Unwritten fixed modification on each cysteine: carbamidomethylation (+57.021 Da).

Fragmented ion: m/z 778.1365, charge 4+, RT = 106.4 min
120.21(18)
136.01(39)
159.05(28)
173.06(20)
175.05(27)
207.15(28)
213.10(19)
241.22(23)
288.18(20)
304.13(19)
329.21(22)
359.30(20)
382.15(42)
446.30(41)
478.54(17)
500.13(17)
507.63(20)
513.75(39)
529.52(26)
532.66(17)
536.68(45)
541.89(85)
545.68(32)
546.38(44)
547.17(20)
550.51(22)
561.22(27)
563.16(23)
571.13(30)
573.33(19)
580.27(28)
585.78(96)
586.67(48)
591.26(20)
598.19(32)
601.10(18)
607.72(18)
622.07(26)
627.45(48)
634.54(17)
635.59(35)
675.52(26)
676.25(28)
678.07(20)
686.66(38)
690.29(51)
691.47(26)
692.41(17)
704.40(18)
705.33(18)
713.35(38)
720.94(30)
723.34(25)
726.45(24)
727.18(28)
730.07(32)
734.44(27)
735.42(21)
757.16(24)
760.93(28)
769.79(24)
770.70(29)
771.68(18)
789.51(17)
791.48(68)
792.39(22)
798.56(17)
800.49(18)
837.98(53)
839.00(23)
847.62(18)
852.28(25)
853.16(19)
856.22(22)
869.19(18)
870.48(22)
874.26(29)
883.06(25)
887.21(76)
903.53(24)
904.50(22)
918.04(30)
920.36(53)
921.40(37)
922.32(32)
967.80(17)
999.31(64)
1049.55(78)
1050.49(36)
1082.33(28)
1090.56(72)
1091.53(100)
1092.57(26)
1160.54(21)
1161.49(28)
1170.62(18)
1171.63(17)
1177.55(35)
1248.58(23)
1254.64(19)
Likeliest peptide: GRVS[+79.9663]PRPNLLPTTSFSAAQEETEDSALR
Match probability: 95%
Mods: phosphorylation on S4
Calculated monoisotopic mass: 3108.4877 Da
Precursor mass error: +9.4 ppm
Bonds covered: 14 of 27
Source protein: Lysophospholipase NTE1 (NTE1, Q04958)
Species: Saccharomyces cerevisiae
Neutral mass: 3108.517 Da
Order not shown by the fragments: G1-L9, T12-A17
Fragment ions:
m/z 120.21: F immonium
m/z 175.05: y1
m/z 288.18: y2
m/z 359.30: y3
m/z 382.15: b4-H3PO4
m/z 446.30: y4
m/z 529.52: b9(2+)
m/z 561.22: y5
m/z 585.78: b10(2+) or b11-H3PO4(2+)
m/z 634.54: b11(2+)
m/z 686.66: b13-H3PO4(2+)
m/z 690.29: y6
m/z 691.47: y6 M+1
m/z 730.07: b14-H3PO4(2+)
m/z 791.48: y7
m/z 792.39: y7 M+1
m/z 918.04: b18-H3PO4(2+) or b25(3+)
m/z 920.36: y8
m/z 921.40: y8 M+1
m/z 1049.55: y9
m/z 1050.49: y9 M+1
m/z 1160.54: y10-NH3 or b21(2+)
m/z 1170.62: b10
m/z 1177.55: y10
m/z 1248.58: y11

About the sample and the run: The sample was prepared from Saccharomyces cerevisiae. The protease used was trypsin. The peptides were measured on Orbitrap Fusion Lumos. MS2 resolution: low (0.5 m/z tolerance).